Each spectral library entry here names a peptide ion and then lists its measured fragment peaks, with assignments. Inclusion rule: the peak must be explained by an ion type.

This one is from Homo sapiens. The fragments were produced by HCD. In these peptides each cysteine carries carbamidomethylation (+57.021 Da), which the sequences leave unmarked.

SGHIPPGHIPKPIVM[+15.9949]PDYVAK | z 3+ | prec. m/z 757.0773
BEGIN PEAKS
#1 "110.071","131" (immonium H)
#2 "129.102","80" (y1-H2O)
#3 "136.076","25" (immonium Y)
#4 "147.113","51" (y1)
#5 "218.150","75" (y2)
#6 "223.155","61" (internal HI-CO)
#7 "226.155","84" (internal PK)
#8 "251.151","76" (internal HI)
#9 "264.109","99" (b3-H2O)
#10 "282.119","999" (b3)
#11 "317.218","21" (y3)
#12 "367.209","190" (a4)
#13 "389.194","53" (internal PPGH)
#14 "392.198","66" (b8 2+)
#15 "395.204","477" (b4)
#16 "448.740","17" (b9 2+)
#17 "480.281","69" (y4)
#18 "502.277","200" (internal PPGHI)
#19 "574.800","85" (y10 2+)
#20 "666.376","18" (b13 2+)
#21 "687.375","86" (y12 2+)
#22 "692.360","69" (y6)
#23 "735.744","40" (precursor-CH4SO 3+)
#24 "751.398","20" (precursor-NH3 3+)
#25 "783.393","71" (b8)
#26 "829.445","21" (b16-NH3 2+)
#27 "868.476","21" (a9)
#28 "874.462","44" (y8-CH4SO)
#29 "889.487","21" (y16 2+)
#30 "889.983","42" (y16 2+ 13C)
#31 "895.474","19" (b17 2+)
#32 "896.479","110" (b9)
#33 "906.013","349" (y17-CH4SO 2+)
#34 "929.008","63" (y17-H2O 2+)
#35 "938.013","877" (y17 2+)
#36 "994.557","67" (y18 2+)
#37 "1084.605","43" (y10-CH4SO)
#38 "1148.601","101" (y10)
#39 "1373.744","128" (y12)
END PEAKS
Est. probability: 0.99

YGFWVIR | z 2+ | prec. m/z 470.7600
BEGIN PEAKS
#1 "120.083","757" (immonium F)
#2 "136.078","999" (immonium Y)
#3 "159.094","35" (immonium W)
#4 "175.122","150" (y1)
#5 "193.100","61" (a2)
#6 "221.096","304" (b2)
#7 "288.207","164" (y2)
#8 "334.163","122" (internal FW)
#9 "368.166","60" (b3)
#10 "387.275","389" (y3)
#11 "573.358","727" (y4)
#12 "720.432","308" (y5)
#13 "777.452","476" (y6)
END PEAKS
Est. probability: 0.99

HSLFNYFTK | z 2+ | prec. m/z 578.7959
BEGIN PEAKS
#1 "84.081","331" (immonium K-NH3)
#2 "86.097","605" (immonium L/I)
#3 "110.072","999" (immonium H)
#4 "120.081","588" (immonium F)
#5 "129.102","359" (y1-H2O)
#6 "130.086","186" (y1-NH3)
#7 "136.076","412" (immonium Y)
#8 "147.113","305" (y1)
#9 "197.103","66" (a2)
#10 "201.123","38" (internal SL)
#11 "225.098","518" (b2)
#12 "248.160","125" (y2)
#13 "262.119","35" (internal FN)
#14 "395.228","62" (y3)
#15 "569.787","149" (precursor-H2O 2+)
#16 "570.281","89" (precursor-NH3 2+)
#17 "599.293","64" (b5)
#18 "762.358","65" (b6)
#19 "819.401","41" (y6)
#20 "932.495","67" (y7)
END PEAKS
Est. probability: 0.99

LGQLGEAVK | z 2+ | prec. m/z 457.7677
BEGIN PEAKS
#1 "129.102","86" (y1-H2O)
#2 "130.086","78" (y1-NH3)
#3 "143.118","122" (a2)
#4 "147.112","190" (y1)
#5 "169.060","19" (internal GE-H2O)
#6 "171.113","248" (b2)
#7 "186.087","90" (internal GQ)
#8 "187.071","67" (internal GE)
#9 "214.155","39" (internal QL-CO)
#10 "242.149","15" (internal QL)
#11 "246.180","107" (y2)
#12 "258.108","148" (internal GEA)
#13 "271.177","63" (a3)
#14 "299.171","377" (b3)
#15 "317.217","177" (y3)
#16 "356.194","11" (internal GQLG)
#17 "357.178","47" (internal GEAV)
#18 "363.710","363" (y7-H2O 2+)
#19 "371.190","71" (internal LGEA)
#20 "372.715","36" (y7 2+)
#21 "384.259","41" (a4)
#22 "412.254","19" (b4)
#23 "446.260","44" (y4)
#24 "448.766","15" (precursor-H2O 2+)
#25 "449.258","13" (precursor-NH3 2+)
#26 "503.281","722" (y5)
#27 "616.365","623" (y6)
#28 "726.412","43" (y7-H2O)
#29 "727.397","192" (y7-NH3)
#30 "744.423","169" (y7)
#31 "784.417","188" (y8-NH3)
#32 "801.444","999" (y8)
END PEAKS
Est. probability: 0.99